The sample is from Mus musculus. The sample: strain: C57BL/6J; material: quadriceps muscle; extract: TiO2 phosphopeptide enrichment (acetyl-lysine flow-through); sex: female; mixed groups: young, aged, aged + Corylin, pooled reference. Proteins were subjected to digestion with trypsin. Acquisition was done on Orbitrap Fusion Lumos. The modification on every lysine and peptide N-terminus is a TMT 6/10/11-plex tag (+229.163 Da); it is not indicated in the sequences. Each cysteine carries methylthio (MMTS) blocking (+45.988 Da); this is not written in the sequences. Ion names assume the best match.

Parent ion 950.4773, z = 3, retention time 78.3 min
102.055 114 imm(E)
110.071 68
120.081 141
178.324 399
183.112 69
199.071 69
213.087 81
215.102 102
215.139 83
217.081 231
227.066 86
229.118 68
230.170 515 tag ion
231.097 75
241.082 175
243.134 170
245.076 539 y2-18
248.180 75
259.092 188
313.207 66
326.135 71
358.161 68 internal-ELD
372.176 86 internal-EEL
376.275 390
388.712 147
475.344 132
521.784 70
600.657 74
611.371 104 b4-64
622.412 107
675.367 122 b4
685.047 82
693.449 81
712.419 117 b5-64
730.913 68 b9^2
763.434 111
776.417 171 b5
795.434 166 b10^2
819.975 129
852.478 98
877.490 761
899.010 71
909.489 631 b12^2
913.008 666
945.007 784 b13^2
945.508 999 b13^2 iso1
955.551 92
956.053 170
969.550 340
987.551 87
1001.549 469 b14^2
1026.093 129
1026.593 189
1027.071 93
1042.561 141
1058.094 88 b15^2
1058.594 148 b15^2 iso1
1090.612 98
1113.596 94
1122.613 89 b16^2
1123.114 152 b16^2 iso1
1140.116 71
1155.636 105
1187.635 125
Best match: M(ox)LGQTPTKEELDAIIEEVDED - 90%
Modified residues: oxidation on M1
Elemental formula: C116[13C]8H203N25[15N]2O46S
Calculated monoisotopic mass: 2848.4305 Da
Precursor error: -7.2 ppm
Share of listed intensity explained: 44%
Cleavages seen: 9 of 20
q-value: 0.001
Neutral mass: 2848.410 Da
Termini: one end was not made by the enzyme
Residues the ladder does not order: M1-Q4, P6-E9, L11-D12, E17-D21